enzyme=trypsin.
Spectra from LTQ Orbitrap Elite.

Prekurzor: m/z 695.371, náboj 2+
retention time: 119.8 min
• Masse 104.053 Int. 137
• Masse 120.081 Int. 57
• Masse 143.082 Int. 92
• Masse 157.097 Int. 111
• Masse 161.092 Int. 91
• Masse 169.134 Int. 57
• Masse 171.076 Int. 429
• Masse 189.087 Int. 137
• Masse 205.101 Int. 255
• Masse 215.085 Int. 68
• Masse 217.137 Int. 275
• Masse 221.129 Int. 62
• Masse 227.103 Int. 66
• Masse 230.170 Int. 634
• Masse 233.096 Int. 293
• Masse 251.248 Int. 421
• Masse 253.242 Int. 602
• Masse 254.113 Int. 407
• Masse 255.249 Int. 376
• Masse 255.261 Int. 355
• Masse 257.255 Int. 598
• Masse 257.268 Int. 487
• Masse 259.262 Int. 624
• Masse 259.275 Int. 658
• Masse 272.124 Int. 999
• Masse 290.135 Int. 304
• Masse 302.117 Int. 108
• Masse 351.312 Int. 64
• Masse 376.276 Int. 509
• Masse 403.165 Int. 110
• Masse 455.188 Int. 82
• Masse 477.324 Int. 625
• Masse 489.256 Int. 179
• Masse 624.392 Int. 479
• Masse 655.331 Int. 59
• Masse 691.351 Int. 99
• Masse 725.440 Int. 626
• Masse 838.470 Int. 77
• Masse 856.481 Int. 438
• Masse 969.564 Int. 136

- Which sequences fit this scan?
  TSTMLMTFTK(tmt), near certain, 99%

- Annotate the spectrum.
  {"104.053": "imm. M", "120.081": "imm. F", "161.092": "a2", "171.076": "b2-H2O", "189.087": "b2", "205.101": "int. TM-CO", "215.085": "int. TM-H2O", "230.170": "intact tag", "233.096": "int. TM", "272.124": "b3-H2O", "290.135": "b3", "376.276": "y1", "403.165": "b4-H2O", "477.324": "y2", "624.392": "y3", "725.440": "y4", "838.470": "y5-H2O", "856.481": "y5", "969.564": "y6"}

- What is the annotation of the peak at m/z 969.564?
  Identity of m/z 969.564: y6 - the last 6 residues (LMTFTK), charge 1+.

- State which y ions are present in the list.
  y1, y2, y3, y4, y5 and y6.

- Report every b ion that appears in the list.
  b2 and b3.